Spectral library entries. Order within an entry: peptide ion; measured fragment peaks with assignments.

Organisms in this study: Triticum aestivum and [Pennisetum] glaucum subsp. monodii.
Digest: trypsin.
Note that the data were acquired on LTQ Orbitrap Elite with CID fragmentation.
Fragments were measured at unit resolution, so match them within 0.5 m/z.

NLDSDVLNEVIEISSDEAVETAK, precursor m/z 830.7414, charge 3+
  Ion at 448.3, int. 39 (y4)
  Ion at 525.3, int. 86
  Ion at 547.3, int. 24 (y5)
  Ion at 604.3, int. 26
  Ion at 606.7, int. 24 (b11^2)
  Ion at 612.5, int. 100
  Ion at 618.4, int. 29 (y6)
  Ion at 658.6, int. 60
  Ion at 675.4, int. 78
  Ion at 709.4, int. 24
  Ion at 726.5, int. 51
  Ion at 728.6, int. 25
  Ion at 757.6, int. 24 (b7)
  Ion at 765.6, int. 29
  Ion at 767.9, int. 23
  Ion at 801.0, int. 75
  Ion at 839.6, int. 43
  Ion at 862.5, int. 58 (y8)
  Ion at 932.3, int. 37
  Ion at 949.5, int. 70 (y9)
  Ion at 970.3, int. 32
  Ion at 972.9, int. 33
  Ion at 986.6, int. 45
  Ion at 1000.6, int. 32 (b9)
  Ion at 1022.5, int. 100 (b19^2)
  Ion at 1036.6, int. 84 (y10)
  Ion at 1037.5, int. 28 (y10 M+1)
  Ion at 1057.7, int. 36
  Ion at 1099.6, int. 40 (b10)
  Ion at 1100.8, int. 27 (b10 M+1)
  Ion at 1123.4, int. 45
  Ion at 1132.3, int. 28 (y21^2)
  Ion at 1136.7, int. 58
  Ion at 1137.9, int. 26
  Ion at 1173.7, int. 25
  Ion at 1213.7, int. 25
  Ion at 1341.7, int. 43 (b12)
  Ion at 1342.9, int. 23
  Ion at 1454.9, int. 32 (b13)
  Ion at 1456.0, int. 28 (b13 M+1)
Estimated probability: 99%

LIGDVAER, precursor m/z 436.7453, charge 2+
  Ion at 175.2, int. 3 (y1)
  Ion at 199.1, int. 30 (a2)
  Ion at 227.1, int. 17 (b2)
  Ion at 233.1, int. 3
  Ion at 267.2, int. 3
  Ion at 284.1, int. 4 (b3)
  Ion at 289.1, int. 4
  Ion at 304.1, int. 4 (y2)
  Ion at 311.1, int. 4
  Ion at 312.1, int. 9
  Ion at 322.5, int. 6
  Ion at 328.6, int. 3
  Ion at 339.1, int. 8
  Ion at 345.3, int. 6
  Ion at 353.2, int. 4
  Ion at 375.1, int. 8 (y3)
  Ion at 376.3, int. 3
  Ion at 380.3, int. 3
  Ion at 381.5, int. 5
  Ion at 383.9, int. 5
  Ion at 385.2, int. 4
  Ion at 392.5, int. 4
  Ion at 399.4, int. 6 (b4)
  Ion at 402.3, int. 10
  Ion at 403.2, int. 3
  Ion at 405.8, int. 8
  Ion at 409.2, int. 3
  Ion at 452.3, int. 5
  Ion at 460.3, int. 4
  Ion at 474.3, int. 14 (y4)
  Ion at 515.4, int. 10
  Ion at 516.4, int. 3
  Ion at 543.3, int. 25
  Ion at 544.4, int. 4
  Ion at 561.3, int. 5
  Ion at 589.3, int. 3 (y5)
  Ion at 646.3, int. 100 (y6)
  Ion at 647.3, int. 24 (y6 M+1)
  Ion at 656.4, int. 12
  Ion at 674.6, int. 3
Estimated probability: 99%

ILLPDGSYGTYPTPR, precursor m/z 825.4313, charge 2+
  Ion at 470.3, int. 10 (y4)
  Ion at 563.4, int. 5
  Ion at 613.3, int. 4
  Ion at 623.3, int. 3
  Ion at 633.4, int. 9 (y5)
  Ion at 646.7, int. 8 (y12-H2O^2)
  Ion at 647.4, int. 8
  Ion at 656.0, int. 100 (y12^2)
  Ion at 660.7, int. 4
  Ion at 696.6, int. 3
  Ion at 703.8, int. 5
  Ion at 708.6, int. 3
  Ion at 709.7, int. 3
  Ion at 710.5, int. 3
  Ion at 712.4, int. 46 (y13^2)
  Ion at 713.2, int. 24
  Ion at 719.4, int. 9
  Ion at 727.3, int. 4
  Ion at 728.2, int. 3
  Ion at 734.4, int. 4 (y6)
  Ion at 773.4, int. 3 (y7-H2O)
  Ion at 780.6, int. 4
  Ion at 781.6, int. 5
  Ion at 782.7, int. 5
  Ion at 785.3, int. 3
  Ion at 787.2, int. 4
  Ion at 791.5, int. 12 (y7)
  Ion at 792.7, int. 4
  Ion at 794.8, int. 5
  Ion at 816.6, int. 4 (prec-H2O^2)
  Ion at 954.5, int. 6 (y8)
  Ion at 955.5, int. 5 (y8 M+1)
  Ion at 981.7, int. 3
  Ion at 1042.8, int. 4
  Ion at 1098.6, int. 8 (y10)
  Ion at 1099.8, int. 3
  Ion at 1180.8, int. 3 (b11)
  Ion at 1310.7, int. 41 (y12)
  Ion at 1311.9, int. 12 (y12 M+1)
  Ion at 1423.7, int. 5 (y13)
Estimated probability: 99%

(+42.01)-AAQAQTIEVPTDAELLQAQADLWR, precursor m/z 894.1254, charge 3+
  Ion at 361.1, int. 11 (y2)
  Ion at 384.4, int. 7 (b4)
  Ion at 474.3, int. 11 (y3)
  Ion at 514.2, int. 11
  Ion at 589.3, int. 19 (y4)
  Ion at 595.3, int. 12 (b6-H2O)
  Ion at 613.3, int. 12 (b6)
  Ion at 641.9, int. 9
  Ion at 660.4, int. 19 (y5)
  Ion at 681.3, int. 8
  Ion at 708.4, int. 36 (b7-H2O)
  Ion at 709.5, int. 15 (b7-H2O M+1)
  Ion at 782.5, int. 17
  Ion at 788.4, int. 21 (y6)
  Ion at 839.0, int. 9
  Ion at 855.4, int. 20 (b8)
  Ion at 856.5, int. 9 (b8 M+1)
  Ion at 859.4, int. 20 (y7)
  Ion at 864.2, int. 65 (y15^2)
  Ion at 913.8, int. 25 (y16^2)
  Ion at 936.5, int. 9 (b9-H2O)
  Ion at 938.0, int. 19 (b18-H2O^2)
  Ion at 954.5, int. 30 (b9)
  Ion at 955.7, int. 9 (b9 M+1)
  Ion at 977.7, int. 8
  Ion at 978.6, int. 100
  Ion at 987.5, int. 24 (y8)
  Ion at 988.5, int. 10 (y8 M+1)
  Ion at 1034.6, int. 13 (y18^2 or b10-NH3)
  Ion at 1035.4, int. 17
  Ion at 1038.5, int. 14
  Ion at 1046.6, int. 8 (b20^2)
  Ion at 1085.5, int. 24 (y19^2)
  Ion at 1095.6, int. 8
  Ion at 1138.6, int. 10
  Ion at 1149.7, int. 35
  Ion at 1161.1, int. 25 (b22^2)
  Ion at 1185.5, int. 25
  Ion at 1245.1, int. 14
  Ion at 1254.0, int. 53 (b23^2)
Estimated probability: 99%